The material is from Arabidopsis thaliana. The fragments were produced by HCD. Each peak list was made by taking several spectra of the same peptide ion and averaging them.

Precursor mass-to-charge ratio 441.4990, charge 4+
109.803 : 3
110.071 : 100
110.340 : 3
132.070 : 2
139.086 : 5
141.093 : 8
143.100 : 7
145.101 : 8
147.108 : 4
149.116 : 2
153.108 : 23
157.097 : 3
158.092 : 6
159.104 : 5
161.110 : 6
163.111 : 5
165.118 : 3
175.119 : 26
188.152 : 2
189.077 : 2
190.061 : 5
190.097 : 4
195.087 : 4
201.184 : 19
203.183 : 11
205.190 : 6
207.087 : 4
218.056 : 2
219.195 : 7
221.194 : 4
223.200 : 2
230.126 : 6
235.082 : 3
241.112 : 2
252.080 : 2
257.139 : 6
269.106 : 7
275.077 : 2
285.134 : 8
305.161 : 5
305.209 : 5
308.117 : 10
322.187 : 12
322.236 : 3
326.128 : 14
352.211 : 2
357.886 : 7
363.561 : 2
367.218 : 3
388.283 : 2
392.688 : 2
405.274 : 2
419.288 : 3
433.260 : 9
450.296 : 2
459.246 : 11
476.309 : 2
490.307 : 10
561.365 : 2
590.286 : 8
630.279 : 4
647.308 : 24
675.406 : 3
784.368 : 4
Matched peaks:
y1 +R 175.119
y2 +F 322.187
y3 +H 459.246
y3^2+ 230.126
y4 +M 590.286
y5 +G 647.308
y6 +H 784.368
y6^2+ 392.688
b3^2+ +[+304.2054]-QK[+304.2054]N 490.307
y1-17 158.092
y2-17 305.161
y5-17 630.279
a1 405.274
internal-HG 195.087
internal-MH-28 241.112
internal-HF-28 257.139
internal-MH 269.106
internal-HF 285.134
internal-HGM 326.128
immonium H 110.071
whole tag 305.209
Best candidate: [+304.2054]-QK[+304.2054]NHGMHFR, probability 0.99
Modifications: an iTRAQ 8-plex tag on the N-terminus and an iTRAQ 8-plex tag on K2 | Molecular formula: C63[13C]14H123N25[15N]2O18S | Monoisotopic mass: 1761.9670 Da | Share of listed intensity explained: 56% | Order taken from the database: Q1-N3